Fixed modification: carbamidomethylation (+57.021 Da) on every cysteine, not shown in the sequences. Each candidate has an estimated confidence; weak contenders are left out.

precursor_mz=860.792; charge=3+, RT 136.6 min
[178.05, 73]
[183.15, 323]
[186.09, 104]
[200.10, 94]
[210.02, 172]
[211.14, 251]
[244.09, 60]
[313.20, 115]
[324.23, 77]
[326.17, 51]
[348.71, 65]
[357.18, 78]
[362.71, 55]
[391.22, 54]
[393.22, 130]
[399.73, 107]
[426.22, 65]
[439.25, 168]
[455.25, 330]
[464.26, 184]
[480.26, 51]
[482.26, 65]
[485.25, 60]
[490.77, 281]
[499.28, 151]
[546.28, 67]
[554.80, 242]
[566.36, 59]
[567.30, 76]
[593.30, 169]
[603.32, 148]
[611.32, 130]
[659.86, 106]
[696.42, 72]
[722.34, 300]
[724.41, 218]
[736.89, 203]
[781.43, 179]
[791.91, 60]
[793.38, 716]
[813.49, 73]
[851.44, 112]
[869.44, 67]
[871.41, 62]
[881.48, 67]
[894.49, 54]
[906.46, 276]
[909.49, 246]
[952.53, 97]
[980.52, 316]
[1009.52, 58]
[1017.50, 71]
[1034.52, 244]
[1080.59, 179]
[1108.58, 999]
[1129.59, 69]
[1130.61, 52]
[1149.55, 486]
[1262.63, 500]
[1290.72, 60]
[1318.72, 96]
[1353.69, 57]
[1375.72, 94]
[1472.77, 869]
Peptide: VGRPSNIGQAQPIIDQLAEEARAF [very high]
PTMs: none | Matched intensity: 86% | Backbone bonds with an ion: 17 of 23
Assignments:
  1108.58 b11
  1472.77 y13
  793.38 y7
  1262.63 y11
  1149.55 y10
  455.25 b9++
  183.15 PI-CO internal
  980.52 b10
  722.34 y6
  490.77 b10++
  906.46 y8
  211.14 PI internal
  909.49 b9
  1034.52 y9
  554.80 b11++
  724.41 b7
  736.89 y13++
  464.26 y4
  781.43 b8
  1080.59 a11
  593.30 y5
  439.25 PIID internal
  603.32 b12++
  393.22 y3
  611.32 b6
  313.20 b3
  659.86 b13++
  186.09 GQ internal
  952.53 a10
  1318.72 b13
  200.10 QA internal
  1375.72 y12
  357.18 IDQ internal
  324.23 PII internal
  1017.50 y9-NH3
  546.28 b11-NH3++
  482.26 b10-NH3++
  1290.72 a13
  791.91 y14-H2O++
  244.09 DQ internal
  362.71 b7++
  391.22 b8++
  894.49 b17++
  480.26 b5-NH3

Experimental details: Organisms in this study: Homo sapiens and Mus musculus. Proteins were subjected to digestion with trypsin. The measurements were made on Q Exactive.